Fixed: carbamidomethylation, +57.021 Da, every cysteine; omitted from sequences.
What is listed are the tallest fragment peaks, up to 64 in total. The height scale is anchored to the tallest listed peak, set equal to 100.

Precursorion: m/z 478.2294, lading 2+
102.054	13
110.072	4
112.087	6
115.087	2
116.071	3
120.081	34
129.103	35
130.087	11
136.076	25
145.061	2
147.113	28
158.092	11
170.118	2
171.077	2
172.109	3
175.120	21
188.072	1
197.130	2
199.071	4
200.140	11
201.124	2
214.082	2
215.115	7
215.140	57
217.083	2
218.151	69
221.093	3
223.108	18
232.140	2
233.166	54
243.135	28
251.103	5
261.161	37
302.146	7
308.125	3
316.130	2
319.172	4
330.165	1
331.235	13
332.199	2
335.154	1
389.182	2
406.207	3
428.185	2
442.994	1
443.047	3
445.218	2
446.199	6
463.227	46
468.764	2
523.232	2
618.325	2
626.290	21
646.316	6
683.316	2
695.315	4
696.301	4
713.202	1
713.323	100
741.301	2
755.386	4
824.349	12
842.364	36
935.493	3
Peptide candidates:
1) IESYGSSGR | 99%
Mods: none; Formula: C39H62N12O16; Calculated monoisotopic mass: 954.4407 Da; Share of listed intensity explained: 57%; Bonds covered: 8 of 8; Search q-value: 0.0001; From protein: Uncharacterized protein TP-0789 domain-containing protein (HMPREF9195_02082, A0AA87NL71); Location: 191-199; Neutral mass: 954.444 Da
Assignments:
102.054: immonium E
112.087: immonium R-NH3
136.076: immonium Y
145.061: internal GS
158.092: y1-NH3
175.120: y1
199.071: internal ES-H2O
215.115: y2-NH3
215.140: a2
217.083: internal ES
221.093: internal YG
223.108: y5-H2O++
232.140: y2
243.135: b2
251.103: internal SY
302.146: y3-NH3
308.125: internal SYG
319.172: y3
330.165: b3
389.182: y4-NH3
406.207: y4
445.218: y5-H2O
446.199: y5-NH3
463.227: y5
626.290: y6
695.315: y7-H2O
696.301: y7-NH3
713.323: y7
824.349: y8-H2O
842.364: y8

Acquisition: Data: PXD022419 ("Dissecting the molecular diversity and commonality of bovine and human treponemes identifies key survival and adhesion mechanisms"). Sample details: organism: Treponema sp. T19; material: cell pellet. Cleavage enzyme: trypsin. What were the spectra measured on? Q Exactive.